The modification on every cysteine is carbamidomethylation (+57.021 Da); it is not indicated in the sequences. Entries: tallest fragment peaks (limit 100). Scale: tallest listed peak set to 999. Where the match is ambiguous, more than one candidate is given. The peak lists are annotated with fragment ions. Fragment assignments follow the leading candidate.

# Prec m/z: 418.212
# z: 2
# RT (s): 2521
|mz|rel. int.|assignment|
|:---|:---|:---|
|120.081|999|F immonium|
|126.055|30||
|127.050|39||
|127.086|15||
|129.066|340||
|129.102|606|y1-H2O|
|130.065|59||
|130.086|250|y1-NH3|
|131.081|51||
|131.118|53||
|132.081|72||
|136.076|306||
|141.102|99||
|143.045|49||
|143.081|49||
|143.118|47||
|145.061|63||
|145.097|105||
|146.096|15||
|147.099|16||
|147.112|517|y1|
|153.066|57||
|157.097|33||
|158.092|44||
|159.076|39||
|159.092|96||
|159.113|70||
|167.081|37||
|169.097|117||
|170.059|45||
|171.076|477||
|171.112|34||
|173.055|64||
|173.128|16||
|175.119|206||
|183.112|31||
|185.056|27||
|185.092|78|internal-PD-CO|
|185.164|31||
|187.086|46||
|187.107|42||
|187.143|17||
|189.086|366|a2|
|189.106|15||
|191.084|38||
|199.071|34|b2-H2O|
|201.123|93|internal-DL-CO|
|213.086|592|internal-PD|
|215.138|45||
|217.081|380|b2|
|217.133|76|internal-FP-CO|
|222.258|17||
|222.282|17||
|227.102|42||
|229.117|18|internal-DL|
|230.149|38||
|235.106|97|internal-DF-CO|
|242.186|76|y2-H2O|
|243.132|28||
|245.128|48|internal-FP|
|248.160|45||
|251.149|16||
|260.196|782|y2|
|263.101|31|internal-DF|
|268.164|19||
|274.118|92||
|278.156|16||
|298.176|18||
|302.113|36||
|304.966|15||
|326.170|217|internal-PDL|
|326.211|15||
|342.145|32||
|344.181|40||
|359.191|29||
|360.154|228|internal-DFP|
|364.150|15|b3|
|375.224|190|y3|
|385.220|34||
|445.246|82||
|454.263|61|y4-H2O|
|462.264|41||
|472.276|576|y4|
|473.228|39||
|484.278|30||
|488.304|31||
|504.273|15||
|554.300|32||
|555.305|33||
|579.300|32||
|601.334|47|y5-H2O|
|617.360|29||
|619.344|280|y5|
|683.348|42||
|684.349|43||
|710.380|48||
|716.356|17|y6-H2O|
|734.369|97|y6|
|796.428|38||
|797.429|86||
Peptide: TDFPDLK, firm, 99%
Molecular formula: C38H58N8O13
Monoisotopic mass: 834.4123 Da
Intensity explained: 62%
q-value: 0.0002
Species: Mus musculus
Order not fixed by the main ion series: none

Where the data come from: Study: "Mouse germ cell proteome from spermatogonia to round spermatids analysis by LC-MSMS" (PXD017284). The sample derives from Mus musculus. Recorded for this sample: material: male germ cells; time: round spermatids; fraction: fraction 1. Proteins were subjected to digestion with trypsin. Which instrument and fragmentation? Q Exactive HF and HCD.